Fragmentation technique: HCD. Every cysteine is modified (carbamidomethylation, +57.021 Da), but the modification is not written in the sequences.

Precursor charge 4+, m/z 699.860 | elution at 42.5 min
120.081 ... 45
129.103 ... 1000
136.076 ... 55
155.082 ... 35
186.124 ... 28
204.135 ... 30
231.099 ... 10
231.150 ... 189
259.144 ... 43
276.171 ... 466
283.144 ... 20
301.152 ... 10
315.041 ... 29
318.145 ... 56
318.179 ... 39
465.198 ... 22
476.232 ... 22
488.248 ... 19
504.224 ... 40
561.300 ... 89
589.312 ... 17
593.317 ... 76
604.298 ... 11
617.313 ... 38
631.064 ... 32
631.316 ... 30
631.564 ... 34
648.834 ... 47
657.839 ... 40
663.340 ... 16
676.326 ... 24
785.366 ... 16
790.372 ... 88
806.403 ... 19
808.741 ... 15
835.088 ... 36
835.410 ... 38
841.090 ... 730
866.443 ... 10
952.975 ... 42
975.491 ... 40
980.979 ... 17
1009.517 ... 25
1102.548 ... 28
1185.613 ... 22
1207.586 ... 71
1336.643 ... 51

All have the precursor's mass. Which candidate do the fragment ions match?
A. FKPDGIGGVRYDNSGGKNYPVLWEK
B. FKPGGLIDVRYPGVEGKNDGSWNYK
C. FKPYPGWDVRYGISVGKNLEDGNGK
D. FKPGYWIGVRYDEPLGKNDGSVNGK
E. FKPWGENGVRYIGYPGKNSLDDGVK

The answer is FKPGYWIGVRYDEPLGKNDGSVNGK, option D.

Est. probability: 99%
Interpreted peaks:
m/z 129.10: y(1)-H2O
m/z 841.09: y(23) 3+
m/z 276.17: b(2)
m/z 561.30: y(6)
m/z 790.37: y(8)
m/z 593.32: b(5)
m/z 318.15: int(PGY)
m/z 136.08: Y immonium
m/z 648.83: y(13)-H2O 2+
m/z 120.08: F immonium
m/z 259.14: b(2)-NH3
m/z 952.98: y(18) 2+
m/z 975.49: y(10)
m/z 504.22: int(PGYW)
m/z 657.84: y(13) 2+
m/z 318.18: y(3)
m/z 617.31: int(PGYWI)
m/z 155.08: int(PG)
m/z 204.14: y(2)
m/z 1102.55: y(20) 2+
m/z 186.12: y(2)-H2O
m/z 1009.52: y(19) 2+
m/z 676.33: y(7)
m/z 1185.61: y(12)
m/z 488.25: y(10) 2+
m/z 806.40: b(13) 2+
m/z 808.74: y(22) 3+
m/z 301.15: y(3)-NH3